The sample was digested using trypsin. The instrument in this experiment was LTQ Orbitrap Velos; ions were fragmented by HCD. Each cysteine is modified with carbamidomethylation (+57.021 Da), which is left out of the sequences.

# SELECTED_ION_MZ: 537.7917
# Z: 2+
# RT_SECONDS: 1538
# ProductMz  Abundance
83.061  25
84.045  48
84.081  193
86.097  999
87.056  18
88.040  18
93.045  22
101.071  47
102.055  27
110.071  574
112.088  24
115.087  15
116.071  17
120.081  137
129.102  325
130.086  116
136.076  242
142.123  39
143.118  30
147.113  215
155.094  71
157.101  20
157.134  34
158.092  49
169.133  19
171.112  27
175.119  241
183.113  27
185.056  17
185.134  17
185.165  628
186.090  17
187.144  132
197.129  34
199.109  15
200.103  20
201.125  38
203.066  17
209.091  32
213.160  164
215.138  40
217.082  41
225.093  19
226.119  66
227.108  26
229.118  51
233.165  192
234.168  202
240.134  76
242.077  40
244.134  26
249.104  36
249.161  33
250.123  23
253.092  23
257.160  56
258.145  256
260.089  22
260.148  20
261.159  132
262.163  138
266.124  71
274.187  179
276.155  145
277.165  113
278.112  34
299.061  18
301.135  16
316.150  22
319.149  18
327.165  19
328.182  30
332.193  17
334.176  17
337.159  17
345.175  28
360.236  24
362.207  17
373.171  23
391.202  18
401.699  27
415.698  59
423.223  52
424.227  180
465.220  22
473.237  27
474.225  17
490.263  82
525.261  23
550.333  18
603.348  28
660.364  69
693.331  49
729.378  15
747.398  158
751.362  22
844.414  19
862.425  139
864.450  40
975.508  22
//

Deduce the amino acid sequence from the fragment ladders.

The precursor at m/z 537.7917, charge 2+, has a neutral mass of 1073.569 Da.

The y series goes from the C-terminus, and its starting value is water plus a proton (19.018):
y1 175.119: +156.101 = R
y2 274.187: +99.068 = V
y4 490.263: +216.076 = possibly D + T, or E + S
y5 603.348: +113.085 = L/I
y6 660.364: +57.016 = G
y7 747.398: +87.034 = S
y8 862.425: +115.027 = D
y9 975.508: +113.083 = L/I
From the last y ion up to MH+: 99.07 = V

So far the sequence reads VLDSGL<gap 216.076>VR, with masses in place of the unread parts. Each L may be isoleucine.

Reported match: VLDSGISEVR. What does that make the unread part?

SE weighs 216.075, for the gap of 216.076.
Calculated mass 1073.572 Da; observed 1073.569 Da.

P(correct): 99%
Peak identities: 84.05: immonium E-H2O, 86.10: immonium L/I, 88.04: immonium D, 102.06: immonium E, 112.09: immonium R-NH3, 158.09: y1-NH3, 175.12: y1, 185.17: a2, 213.16: b2, 240.13: SGI-H2O internal, 242.08: DSG-H2O internal, 257.16: y2-NH3, 258.15: SGI internal, 260.09: DSG internal, 274.19: y2, 316.15: LDS internal, 345.18: SGIS internal, 373.17: LDSG internal, 473.24: y4-NH3, 490.26: y4, 603.35: y5, 660.36: y6, 747.40: y7, 844.41: y8-H2O, 862.43: y8, 975.51: y9